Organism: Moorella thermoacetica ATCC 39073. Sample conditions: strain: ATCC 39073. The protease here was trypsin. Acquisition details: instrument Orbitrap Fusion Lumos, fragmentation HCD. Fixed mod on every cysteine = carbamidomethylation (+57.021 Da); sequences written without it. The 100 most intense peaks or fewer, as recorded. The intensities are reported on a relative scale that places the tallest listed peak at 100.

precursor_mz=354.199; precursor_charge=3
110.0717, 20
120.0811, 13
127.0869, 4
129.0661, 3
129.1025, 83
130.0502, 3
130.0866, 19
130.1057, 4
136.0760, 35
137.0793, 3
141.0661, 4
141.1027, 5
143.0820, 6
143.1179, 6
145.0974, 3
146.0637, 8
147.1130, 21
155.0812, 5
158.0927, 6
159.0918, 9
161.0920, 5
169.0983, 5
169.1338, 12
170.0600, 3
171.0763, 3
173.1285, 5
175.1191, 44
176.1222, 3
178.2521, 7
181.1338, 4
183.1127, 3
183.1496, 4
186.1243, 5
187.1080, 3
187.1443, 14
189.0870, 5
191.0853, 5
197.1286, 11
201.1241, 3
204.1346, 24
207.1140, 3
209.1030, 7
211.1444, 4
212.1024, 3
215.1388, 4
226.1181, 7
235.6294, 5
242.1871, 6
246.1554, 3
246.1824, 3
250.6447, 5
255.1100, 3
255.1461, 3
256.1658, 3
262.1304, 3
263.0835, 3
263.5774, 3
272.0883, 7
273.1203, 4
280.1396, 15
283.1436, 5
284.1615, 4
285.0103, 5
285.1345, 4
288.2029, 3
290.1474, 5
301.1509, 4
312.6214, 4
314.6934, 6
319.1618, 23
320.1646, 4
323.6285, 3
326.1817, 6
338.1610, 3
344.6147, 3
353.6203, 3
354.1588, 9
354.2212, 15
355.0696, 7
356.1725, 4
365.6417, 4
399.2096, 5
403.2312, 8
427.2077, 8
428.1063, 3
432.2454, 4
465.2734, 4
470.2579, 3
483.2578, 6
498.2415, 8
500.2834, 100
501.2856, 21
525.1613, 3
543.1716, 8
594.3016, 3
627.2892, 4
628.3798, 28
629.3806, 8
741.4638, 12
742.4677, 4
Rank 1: MSTIKPLDR, 99%
PTMs: none | Share of listed intensity explained: 31% | Bonds covered: 7 of 8 | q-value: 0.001 | Residues the ladder does not order: S2-T3
Matched peaks:
158.09  y1-NH3
175.12  y1
176.12  y1 M+1
191.09  a2
250.64  y4++
273.12  y2-NH3
290.15  y2
314.69  y5++
403.23  y3
465.27  y8++
483.26  y4-NH3
500.28  y4
501.29  y4 M+1
628.38  y5
629.38  y5 M+1
741.46  y6
742.47  y6 M+1